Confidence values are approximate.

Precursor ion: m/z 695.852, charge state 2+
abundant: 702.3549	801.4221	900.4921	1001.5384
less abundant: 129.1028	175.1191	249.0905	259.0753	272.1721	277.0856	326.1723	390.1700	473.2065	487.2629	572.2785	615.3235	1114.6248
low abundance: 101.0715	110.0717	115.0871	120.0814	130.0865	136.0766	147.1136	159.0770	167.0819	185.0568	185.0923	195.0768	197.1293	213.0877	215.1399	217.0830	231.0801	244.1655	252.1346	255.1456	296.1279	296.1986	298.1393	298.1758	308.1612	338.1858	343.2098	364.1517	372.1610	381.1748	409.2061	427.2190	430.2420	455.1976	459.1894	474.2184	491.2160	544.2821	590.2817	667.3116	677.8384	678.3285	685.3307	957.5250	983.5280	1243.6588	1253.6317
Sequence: not identified
Neutral mass: 1389.689 Da

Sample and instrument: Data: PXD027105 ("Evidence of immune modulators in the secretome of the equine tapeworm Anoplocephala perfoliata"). Recorded for this sample: organism: Anoplocephala perfoliata; material: excretory-secretory products (culture supernatant of adult worms); medium: supplemented DMEM; time: 5 h in vitro maintenance. Proteolytic enzyme: trypsin. MS instrument: Q Exactive HF.